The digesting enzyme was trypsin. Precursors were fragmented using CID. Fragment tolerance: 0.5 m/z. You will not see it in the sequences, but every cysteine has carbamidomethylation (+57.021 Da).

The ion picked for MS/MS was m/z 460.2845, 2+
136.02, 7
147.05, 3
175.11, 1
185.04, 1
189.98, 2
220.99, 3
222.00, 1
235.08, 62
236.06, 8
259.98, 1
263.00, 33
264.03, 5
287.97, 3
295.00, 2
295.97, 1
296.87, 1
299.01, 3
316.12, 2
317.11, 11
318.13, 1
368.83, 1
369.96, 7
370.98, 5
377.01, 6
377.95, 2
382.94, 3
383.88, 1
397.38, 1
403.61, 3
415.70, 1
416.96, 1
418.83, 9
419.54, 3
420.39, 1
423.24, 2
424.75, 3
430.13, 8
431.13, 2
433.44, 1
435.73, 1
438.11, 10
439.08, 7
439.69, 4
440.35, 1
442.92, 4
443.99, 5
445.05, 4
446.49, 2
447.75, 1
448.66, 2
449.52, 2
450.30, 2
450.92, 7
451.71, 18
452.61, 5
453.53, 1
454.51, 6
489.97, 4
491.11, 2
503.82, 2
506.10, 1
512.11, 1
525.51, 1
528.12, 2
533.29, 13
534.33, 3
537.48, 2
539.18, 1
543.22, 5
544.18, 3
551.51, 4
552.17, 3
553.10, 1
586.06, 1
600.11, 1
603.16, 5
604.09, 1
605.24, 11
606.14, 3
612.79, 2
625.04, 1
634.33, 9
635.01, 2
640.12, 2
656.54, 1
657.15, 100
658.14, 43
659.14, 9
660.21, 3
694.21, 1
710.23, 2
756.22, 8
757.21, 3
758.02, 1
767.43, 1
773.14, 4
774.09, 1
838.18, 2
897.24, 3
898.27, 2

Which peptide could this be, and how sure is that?
YVNLIGIK
Certainty: secure, 99%
Other candidates: none close

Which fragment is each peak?
m/z 147.05: y1
m/z 235.08: a2
m/z 263.00: b2
m/z 317.11: y3
m/z 377.01: b3
m/z 377.95: b3 iso1
m/z 430.13: y4
m/z 431.13: y4 iso1
m/z 543.22: y5
m/z 603.16: b5
m/z 604.09: b5 iso1
m/z 657.15: y6
m/z 658.14: y6 iso1
m/z 756.22: y7 or b7-NH3

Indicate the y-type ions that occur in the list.
y1, y3, y4, y5 and y6.

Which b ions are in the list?
b2, b3 and b5.

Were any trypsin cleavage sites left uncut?
No missed cleavages.